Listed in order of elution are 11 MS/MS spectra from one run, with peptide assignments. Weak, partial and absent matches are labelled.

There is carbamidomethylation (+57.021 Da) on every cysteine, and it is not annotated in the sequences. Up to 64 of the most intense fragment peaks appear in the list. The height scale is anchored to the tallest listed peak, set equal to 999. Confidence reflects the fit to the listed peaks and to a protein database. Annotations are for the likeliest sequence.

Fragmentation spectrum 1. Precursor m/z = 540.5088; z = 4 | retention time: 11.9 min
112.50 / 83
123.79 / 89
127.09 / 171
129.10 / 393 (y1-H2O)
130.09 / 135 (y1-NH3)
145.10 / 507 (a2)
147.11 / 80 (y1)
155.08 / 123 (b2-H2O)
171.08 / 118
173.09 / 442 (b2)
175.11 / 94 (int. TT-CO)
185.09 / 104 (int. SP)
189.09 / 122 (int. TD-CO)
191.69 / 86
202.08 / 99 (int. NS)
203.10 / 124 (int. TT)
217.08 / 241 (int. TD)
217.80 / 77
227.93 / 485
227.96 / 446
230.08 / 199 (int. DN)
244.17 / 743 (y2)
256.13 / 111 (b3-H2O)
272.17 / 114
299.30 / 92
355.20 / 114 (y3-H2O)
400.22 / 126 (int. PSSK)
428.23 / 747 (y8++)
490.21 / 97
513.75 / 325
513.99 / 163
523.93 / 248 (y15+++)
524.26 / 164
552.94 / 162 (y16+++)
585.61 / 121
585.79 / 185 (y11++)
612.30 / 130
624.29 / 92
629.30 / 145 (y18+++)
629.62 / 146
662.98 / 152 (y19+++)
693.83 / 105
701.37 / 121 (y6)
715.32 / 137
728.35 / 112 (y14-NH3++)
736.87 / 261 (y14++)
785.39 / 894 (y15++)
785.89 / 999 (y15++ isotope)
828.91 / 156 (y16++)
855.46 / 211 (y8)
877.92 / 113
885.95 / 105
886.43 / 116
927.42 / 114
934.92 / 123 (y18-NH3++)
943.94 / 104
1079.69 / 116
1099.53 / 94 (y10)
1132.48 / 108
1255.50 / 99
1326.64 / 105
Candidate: ATTDNSPSSKAEDGPAKEEPK - 99%
Elemental formula: C88H143N25O38
Calculated mass: 2158.0026 Da
Explained intensity: 66%
Bond coverage: 11 of 20
From protein: Neuromodulin (Gap43, P06837)
Location: 137-157

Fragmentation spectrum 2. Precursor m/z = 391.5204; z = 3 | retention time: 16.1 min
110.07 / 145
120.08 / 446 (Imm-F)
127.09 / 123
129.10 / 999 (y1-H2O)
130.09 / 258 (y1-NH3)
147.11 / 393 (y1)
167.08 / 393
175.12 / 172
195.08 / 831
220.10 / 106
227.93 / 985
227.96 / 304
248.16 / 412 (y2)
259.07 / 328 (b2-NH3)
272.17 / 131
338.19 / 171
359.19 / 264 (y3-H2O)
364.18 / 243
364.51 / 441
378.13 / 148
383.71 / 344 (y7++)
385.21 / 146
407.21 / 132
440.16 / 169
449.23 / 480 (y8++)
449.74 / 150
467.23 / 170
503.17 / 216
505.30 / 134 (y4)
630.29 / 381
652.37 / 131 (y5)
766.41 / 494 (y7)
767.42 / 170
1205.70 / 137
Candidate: QM(ox)MGGFKETK - 95%
Elemental formula: C49H81N13O16S2
Calculated mass: 1171.5366 Da
Explained intensity: 44%
Bond coverage: 6 of 9

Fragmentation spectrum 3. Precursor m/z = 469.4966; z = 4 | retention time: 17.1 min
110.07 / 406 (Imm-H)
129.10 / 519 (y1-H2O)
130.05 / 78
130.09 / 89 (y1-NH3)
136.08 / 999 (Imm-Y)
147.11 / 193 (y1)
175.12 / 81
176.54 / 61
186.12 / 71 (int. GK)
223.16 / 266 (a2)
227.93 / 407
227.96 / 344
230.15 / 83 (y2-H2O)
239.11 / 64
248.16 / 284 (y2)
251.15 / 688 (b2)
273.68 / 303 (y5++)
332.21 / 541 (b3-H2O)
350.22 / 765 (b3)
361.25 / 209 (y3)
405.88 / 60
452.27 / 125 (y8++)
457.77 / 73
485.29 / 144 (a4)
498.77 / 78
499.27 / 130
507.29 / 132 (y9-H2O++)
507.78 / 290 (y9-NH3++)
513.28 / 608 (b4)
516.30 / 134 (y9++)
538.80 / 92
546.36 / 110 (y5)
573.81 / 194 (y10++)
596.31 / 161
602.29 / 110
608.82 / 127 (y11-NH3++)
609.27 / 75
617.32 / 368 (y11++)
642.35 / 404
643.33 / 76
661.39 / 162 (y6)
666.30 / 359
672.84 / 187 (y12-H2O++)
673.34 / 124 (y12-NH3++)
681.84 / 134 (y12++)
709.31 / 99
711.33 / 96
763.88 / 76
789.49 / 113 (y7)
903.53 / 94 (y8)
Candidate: HLVYESDQNKDGKLTK - 99%
Elemental formula: C81H131N23O28
Calculated mass: 1873.9534 Da
Explained intensity: 74%
Bond coverage: 13 of 15

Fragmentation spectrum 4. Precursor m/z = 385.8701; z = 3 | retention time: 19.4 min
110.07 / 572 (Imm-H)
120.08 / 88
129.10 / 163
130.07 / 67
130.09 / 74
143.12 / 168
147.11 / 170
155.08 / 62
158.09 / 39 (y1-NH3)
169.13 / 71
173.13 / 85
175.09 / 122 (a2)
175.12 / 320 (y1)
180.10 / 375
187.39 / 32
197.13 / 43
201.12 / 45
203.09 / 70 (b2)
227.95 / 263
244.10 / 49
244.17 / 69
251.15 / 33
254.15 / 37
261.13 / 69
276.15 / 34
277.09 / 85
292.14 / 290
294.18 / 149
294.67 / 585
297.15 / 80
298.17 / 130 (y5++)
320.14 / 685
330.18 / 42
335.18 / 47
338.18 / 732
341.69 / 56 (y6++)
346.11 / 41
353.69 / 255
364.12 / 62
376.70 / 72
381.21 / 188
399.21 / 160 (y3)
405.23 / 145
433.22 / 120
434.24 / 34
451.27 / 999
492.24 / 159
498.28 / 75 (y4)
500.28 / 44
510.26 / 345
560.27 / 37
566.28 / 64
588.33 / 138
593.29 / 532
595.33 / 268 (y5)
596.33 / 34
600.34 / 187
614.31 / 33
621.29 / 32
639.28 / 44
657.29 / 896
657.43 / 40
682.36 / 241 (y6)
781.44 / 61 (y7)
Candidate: MAATVSPVSHR - 99%
Elemental formula: C48H82N16O15S
Calculated mass: 1154.5866 Da
Explained intensity: 19%
Bond coverage: 7 of 10
From protein: unspecific monooxygenase (Cyp2j9, Q9CRQ9)
Location: 512-522

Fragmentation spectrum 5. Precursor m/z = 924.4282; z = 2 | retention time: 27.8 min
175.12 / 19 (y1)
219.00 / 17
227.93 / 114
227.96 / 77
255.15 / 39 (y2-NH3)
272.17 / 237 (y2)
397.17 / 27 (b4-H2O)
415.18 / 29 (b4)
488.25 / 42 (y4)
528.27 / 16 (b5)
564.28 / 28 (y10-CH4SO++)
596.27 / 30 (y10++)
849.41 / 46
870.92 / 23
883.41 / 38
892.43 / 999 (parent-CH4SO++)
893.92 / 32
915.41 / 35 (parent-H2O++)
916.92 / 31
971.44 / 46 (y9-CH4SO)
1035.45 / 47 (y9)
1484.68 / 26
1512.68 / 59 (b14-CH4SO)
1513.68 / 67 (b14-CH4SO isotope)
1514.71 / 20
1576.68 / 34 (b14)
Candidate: (ac)-AATELERPSSM(ox)ESEPR - 90%
Elemental formula: C74H122N22O31S
Calculated mass: 1846.8367 Da
Explained intensity: 80%
Bond coverage: 7 of 15
From protein: Septin (Sept8, A0AAX6NTR3)
Location: 2-17

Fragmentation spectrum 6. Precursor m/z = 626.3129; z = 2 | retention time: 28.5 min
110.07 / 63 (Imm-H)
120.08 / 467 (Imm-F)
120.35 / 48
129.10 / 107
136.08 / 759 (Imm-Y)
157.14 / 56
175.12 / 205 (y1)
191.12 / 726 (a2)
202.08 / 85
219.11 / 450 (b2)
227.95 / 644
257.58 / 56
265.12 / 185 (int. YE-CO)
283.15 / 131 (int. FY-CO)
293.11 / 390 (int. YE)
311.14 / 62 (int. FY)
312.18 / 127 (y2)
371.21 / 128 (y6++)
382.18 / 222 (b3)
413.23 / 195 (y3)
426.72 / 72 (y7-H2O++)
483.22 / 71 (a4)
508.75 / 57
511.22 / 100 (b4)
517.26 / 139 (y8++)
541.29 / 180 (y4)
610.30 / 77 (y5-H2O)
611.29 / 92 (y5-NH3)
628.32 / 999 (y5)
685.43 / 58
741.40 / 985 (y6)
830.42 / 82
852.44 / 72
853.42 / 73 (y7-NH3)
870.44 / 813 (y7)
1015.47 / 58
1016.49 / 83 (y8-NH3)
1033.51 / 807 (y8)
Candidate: AFYELSQTHR - 99%
Elemental formula: C56H82N16O17
Calculated mass: 1250.6044 Da
Explained intensity: 87%
Bond coverage: 8 of 9

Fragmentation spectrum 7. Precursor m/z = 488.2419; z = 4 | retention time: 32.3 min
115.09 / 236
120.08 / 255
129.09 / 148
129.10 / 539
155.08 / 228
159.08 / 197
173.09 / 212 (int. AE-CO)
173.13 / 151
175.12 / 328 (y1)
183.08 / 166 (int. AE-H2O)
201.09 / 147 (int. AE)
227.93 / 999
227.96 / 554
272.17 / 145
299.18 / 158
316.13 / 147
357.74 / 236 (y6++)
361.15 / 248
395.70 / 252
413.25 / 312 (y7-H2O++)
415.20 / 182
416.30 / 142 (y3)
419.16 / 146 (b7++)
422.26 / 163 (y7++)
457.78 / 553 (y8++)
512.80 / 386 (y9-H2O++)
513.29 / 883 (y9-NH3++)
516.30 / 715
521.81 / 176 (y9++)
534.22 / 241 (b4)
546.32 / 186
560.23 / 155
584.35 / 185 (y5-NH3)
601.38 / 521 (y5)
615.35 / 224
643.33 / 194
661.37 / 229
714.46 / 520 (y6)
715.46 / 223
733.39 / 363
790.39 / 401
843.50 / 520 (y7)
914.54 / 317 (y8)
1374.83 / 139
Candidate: M(ox)KEEMDGAQAELNALKR - 90% or MKEEM(ox)DGAQAELNALKR - 10%
Elemental formula: C79H136N24O29S2
Calculated mass: 1948.9346 Da
Explained intensity: 46%
Bond coverage: 9 of 16
From protein: Tumor susceptibility gene 101 protein (Tsg101, Q61187)
Location: 243-259

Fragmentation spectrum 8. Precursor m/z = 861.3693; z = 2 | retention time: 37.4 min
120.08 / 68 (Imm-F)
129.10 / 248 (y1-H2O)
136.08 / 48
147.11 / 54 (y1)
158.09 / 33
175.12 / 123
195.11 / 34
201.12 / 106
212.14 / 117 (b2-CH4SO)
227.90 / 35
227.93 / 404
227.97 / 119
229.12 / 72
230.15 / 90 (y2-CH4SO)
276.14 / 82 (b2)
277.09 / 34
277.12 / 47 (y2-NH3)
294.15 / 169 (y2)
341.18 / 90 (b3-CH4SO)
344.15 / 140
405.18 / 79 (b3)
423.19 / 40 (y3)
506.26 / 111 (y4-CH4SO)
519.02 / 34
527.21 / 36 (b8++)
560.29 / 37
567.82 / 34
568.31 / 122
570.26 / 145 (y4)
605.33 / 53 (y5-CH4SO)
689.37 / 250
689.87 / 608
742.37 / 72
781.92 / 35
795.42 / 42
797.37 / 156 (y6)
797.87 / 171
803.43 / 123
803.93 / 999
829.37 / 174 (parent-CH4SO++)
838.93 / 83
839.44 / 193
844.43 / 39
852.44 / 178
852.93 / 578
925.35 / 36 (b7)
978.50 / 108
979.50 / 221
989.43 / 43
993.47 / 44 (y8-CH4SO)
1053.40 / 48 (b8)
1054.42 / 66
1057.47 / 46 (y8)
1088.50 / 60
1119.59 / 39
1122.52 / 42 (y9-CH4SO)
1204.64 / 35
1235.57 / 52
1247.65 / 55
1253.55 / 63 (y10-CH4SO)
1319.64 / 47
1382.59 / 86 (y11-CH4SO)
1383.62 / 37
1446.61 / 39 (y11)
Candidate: KM(ox)EMEMEQVFEM(ox)K - 65% or KMEM(ox)EMEQVFEM(ox)K - 25%

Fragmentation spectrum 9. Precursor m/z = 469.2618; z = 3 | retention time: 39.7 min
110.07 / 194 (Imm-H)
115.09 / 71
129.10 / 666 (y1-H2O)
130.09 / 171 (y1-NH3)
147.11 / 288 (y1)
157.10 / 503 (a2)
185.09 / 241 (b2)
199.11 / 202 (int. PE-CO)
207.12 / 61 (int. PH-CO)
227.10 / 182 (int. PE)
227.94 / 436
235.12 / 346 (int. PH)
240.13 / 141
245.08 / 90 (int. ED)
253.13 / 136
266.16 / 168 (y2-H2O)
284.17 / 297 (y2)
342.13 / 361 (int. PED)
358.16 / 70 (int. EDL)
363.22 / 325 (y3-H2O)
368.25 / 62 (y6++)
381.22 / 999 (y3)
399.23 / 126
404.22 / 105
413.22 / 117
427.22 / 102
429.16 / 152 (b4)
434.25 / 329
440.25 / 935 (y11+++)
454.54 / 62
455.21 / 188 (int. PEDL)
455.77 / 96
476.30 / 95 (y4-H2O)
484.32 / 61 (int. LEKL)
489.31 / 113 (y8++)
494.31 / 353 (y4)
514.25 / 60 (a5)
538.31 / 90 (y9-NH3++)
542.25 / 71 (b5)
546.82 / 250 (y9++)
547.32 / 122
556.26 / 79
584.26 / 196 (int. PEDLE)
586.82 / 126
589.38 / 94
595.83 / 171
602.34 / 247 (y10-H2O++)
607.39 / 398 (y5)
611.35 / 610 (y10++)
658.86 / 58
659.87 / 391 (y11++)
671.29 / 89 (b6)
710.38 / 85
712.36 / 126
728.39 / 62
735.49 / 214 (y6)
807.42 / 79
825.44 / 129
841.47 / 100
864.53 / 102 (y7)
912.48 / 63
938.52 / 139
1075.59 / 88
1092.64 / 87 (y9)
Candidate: SPEDLEKLLPHK - 99%
Elemental formula: C63H104N16O20
Calculated mass: 1404.7613 Da
Explained intensity: 75%
Bond coverage: 11 of 11
From protein: Glucose-6-phosphate isomerase (Gpi, P06745)
Location: 455-466

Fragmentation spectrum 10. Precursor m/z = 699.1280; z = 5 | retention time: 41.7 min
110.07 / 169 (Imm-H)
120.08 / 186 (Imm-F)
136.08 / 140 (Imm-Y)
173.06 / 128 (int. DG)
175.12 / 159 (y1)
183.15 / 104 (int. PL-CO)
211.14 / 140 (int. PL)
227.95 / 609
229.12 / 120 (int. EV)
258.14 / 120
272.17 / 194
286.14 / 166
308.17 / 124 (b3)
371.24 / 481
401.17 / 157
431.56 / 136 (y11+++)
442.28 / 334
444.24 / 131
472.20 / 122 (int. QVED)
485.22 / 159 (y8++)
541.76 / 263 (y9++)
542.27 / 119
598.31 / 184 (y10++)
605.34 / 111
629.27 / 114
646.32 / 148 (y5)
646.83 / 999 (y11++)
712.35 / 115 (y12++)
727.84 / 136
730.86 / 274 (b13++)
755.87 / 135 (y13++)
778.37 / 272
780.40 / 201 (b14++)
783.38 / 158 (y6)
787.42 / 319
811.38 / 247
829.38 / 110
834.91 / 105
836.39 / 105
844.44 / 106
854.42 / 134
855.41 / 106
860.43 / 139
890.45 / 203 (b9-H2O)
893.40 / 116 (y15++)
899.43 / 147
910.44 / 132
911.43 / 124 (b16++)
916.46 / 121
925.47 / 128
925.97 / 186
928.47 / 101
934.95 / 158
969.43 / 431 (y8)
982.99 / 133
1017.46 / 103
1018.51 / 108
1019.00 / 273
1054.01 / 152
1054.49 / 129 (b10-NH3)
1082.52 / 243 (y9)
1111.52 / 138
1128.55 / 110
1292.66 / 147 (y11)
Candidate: AVHGKDGKDYIFEVM(ox)DCSMPLIGEHQVEDR - 90%
Elemental formula: C149H231N41O50S3
Calculated mass: 3490.5956 Da
Explained intensity: 47%
Bond coverage: 14 of 29
From protein: Synapsin-2 (Syn2, Q64332)
Location: 375-404

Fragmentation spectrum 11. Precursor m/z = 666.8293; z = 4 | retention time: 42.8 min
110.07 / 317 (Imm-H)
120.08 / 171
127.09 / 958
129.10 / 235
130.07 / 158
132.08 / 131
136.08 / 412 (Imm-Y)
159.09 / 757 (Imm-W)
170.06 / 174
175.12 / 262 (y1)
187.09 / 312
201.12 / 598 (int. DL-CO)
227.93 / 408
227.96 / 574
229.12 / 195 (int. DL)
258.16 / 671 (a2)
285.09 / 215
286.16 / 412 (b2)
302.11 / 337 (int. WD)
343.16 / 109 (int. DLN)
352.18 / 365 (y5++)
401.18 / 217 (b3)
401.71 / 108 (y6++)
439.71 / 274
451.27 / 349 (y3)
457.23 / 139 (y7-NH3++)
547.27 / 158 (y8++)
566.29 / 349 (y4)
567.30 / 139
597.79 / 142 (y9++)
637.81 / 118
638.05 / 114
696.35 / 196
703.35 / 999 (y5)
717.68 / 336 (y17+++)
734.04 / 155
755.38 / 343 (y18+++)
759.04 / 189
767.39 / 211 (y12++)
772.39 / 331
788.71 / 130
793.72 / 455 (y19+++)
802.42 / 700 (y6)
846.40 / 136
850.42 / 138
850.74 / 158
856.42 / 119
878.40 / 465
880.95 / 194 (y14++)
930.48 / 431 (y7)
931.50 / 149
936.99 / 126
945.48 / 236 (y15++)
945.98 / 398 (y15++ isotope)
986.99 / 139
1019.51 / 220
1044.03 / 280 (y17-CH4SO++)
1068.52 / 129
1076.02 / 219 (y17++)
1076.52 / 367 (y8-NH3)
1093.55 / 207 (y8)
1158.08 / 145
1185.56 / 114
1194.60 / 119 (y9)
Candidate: VWDLNM(ox)EARPIETYQVHDYLR - 99%
Elemental formula: C119H178N32O36S
Calculated mass: 2663.2802 Da
Explained intensity: 62%
Bond coverage: 14 of 20

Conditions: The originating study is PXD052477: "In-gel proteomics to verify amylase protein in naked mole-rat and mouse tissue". Organisms in this study: Mus musculus and Heterocephalus glaber. Sample details: extract: in-gel tryptic digest. Proteins were proteolysed with trypsin. The spectra come from Orbitrap Exploris 480, and fragmentation was by HCD.